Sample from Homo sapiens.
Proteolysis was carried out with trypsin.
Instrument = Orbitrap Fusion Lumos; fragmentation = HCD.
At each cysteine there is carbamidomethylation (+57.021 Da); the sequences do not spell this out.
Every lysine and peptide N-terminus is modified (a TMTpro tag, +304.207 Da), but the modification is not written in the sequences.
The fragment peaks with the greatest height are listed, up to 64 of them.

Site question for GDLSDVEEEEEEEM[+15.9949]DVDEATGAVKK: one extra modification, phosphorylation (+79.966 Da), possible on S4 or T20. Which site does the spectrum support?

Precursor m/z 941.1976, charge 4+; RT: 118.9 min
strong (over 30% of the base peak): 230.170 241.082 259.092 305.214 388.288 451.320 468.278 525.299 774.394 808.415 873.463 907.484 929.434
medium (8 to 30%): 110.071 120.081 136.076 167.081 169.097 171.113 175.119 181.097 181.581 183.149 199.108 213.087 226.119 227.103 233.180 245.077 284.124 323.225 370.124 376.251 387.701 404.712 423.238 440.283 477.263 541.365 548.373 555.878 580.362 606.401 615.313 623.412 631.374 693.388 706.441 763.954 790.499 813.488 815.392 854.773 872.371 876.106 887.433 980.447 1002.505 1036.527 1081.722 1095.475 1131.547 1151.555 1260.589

The peptide is GDLS[+79.9663]DVEEEEEEEM[+15.9949]DVDEATGAVKK, with the modification on S4. The fragment evidence, y6++ at 606.401, y9++ at 763.954 and y10++ at 813.488, agrees with S4 but not with T20.

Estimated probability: 99%
Peak assignments: [(451.320, "y1"), (555.878, "y5++"), (606.401, "y6++"), (706.441, "y8++"), (763.954, "y9++"), (813.488, "y10++"), (477.263, "b2"), (872.371, "b5"), (774.394, "b5-H3PO4"), (873.463, "b6-H3PO4"), (1002.505, "b7-H3PO4"), (1131.547, "b8-H3PO4"), (1260.589, "b9-H3PO4"), (305.214, "whole tag")]